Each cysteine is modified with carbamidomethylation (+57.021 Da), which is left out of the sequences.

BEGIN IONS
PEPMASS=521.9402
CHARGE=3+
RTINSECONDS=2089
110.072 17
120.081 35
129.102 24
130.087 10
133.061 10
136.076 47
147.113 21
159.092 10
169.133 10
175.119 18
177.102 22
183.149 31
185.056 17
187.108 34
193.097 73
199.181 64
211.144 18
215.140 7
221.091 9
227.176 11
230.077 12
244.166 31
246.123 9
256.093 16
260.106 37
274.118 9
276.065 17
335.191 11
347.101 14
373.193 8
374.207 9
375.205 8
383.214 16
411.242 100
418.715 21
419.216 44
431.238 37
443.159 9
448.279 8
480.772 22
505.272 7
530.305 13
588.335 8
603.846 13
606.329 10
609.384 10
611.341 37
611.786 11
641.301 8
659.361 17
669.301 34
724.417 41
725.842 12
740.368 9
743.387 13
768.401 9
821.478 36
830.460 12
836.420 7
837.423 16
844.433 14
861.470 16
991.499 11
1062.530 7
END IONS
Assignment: DNQFVVHDLIHAR [0.99]
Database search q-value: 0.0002; Taxon: Psylliodes chrysocephalus; Order taken from the database: D1-N2, H11-A12
Peak labels:
110.072 → imm. H
120.081 → imm. F
175.119 → y1
230.077 → b2
375.205 → int. QFV
383.214 → y3
431.238 → y7^2
480.772 → y8^2
530.305 → y9^2
603.846 → y10^2
609.384 → y5
659.361 → y11-NH3^2
724.417 → y6
861.470 → y7
Another precursor seems to contribute: IIDCAFTHTFNPK, charge 3, m/z 521.92; its peaks: y1 147.113, b2 227.176, y2 244.166, y5 606.329, y6 743.387, y7 844.433, y8 991.499

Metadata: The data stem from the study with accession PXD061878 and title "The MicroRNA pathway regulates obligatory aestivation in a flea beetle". The biological material was derived from Psylliodes chrysocephalus. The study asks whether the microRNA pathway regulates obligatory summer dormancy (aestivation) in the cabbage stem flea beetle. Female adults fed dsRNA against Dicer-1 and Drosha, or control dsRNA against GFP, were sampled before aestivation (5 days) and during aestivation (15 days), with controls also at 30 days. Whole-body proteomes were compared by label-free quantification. Sample conditions: material: whole body, adult females (pool of 4). The peptides result from digestion with trypsin. Instrument and fragmentation method: Q Exactive, HCD.